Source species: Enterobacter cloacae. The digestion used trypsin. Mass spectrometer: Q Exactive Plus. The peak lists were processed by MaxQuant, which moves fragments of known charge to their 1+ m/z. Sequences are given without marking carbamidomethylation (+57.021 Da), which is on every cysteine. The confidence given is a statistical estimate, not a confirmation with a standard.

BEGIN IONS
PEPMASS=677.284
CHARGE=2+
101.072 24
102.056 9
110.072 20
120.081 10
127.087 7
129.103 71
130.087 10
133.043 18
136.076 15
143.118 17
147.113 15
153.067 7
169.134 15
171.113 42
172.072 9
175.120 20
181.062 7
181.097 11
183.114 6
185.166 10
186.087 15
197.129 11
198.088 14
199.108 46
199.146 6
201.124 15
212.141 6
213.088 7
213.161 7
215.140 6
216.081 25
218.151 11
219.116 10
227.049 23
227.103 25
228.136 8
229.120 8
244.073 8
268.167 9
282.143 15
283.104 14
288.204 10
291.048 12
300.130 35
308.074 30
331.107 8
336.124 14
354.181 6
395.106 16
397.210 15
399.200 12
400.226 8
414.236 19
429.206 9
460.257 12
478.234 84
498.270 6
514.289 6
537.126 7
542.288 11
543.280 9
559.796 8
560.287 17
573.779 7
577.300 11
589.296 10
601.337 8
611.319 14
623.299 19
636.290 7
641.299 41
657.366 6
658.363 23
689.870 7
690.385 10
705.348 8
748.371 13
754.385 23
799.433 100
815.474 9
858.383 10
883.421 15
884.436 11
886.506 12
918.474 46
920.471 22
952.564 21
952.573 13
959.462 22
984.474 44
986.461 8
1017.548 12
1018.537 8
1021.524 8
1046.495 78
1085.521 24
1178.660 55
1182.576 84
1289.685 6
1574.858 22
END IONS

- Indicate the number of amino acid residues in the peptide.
  It has 11 residues.

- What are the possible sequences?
  CM[Oxidation]SCPLERDGI (secure)

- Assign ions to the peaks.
  y4+ (460.26), y5+ +E (589.30), y7+ +PL (799.43), y8+ +C (959.46), y9+ +S (1046.50), b2+ +CM[Oxidation] (308.07), b3+ +S (395.11), y2-H2O+ (171.11), b2-CH4SO+ (244.07), b3-CH4SO+ (331.11), b4-H2O+ (537.13), a1+ (133.04), immonium E (102.06)